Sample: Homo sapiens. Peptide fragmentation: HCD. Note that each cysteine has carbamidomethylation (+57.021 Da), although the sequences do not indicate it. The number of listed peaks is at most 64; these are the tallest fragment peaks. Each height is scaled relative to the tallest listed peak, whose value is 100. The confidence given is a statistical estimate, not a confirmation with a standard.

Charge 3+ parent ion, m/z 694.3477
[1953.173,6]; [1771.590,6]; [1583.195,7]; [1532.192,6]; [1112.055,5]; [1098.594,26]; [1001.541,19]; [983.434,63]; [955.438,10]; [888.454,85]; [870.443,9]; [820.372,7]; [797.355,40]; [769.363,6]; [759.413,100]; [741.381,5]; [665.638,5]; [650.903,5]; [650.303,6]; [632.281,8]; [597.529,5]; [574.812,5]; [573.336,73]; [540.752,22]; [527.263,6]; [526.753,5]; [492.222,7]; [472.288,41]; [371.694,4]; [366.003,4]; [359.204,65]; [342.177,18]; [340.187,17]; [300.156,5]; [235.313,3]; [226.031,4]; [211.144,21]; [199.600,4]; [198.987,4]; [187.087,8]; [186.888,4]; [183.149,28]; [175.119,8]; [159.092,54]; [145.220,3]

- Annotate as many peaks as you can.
  159.092 [immonium W]; 175.119 [y1]; 183.149 [internal PL-CO]; 211.144 [internal PL]; 340.187 [internal PLE]; 342.177 [y3-NH3]; 359.204 [y3]; 371.694 [y6-NH3²⁺]; 472.288 [y4]; 492.222 [b7²⁺]; 540.752 [b8²⁺]; 573.336 [y5]; 632.281 [b5-H2O]; 759.413 [y6]; 769.363 [a6]; 797.355 [b6]; 870.443 [y7-H2O]; 888.454 [y7]; 983.434 [b7]; 1001.541 [y8]; 1098.594 [y9]

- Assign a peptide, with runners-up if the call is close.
  VYHSYFWPLEWTIPSR
Match confidence: 99%

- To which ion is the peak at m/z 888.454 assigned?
  The peak at m/z 888.454 is assigned to y7, which represents the last 7 residues (EWTIPSR), charge 1+.

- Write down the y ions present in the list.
  y1, y3, y4, y5, y6, y7, y8 and y9.

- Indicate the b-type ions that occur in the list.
  b6, b7 and b8.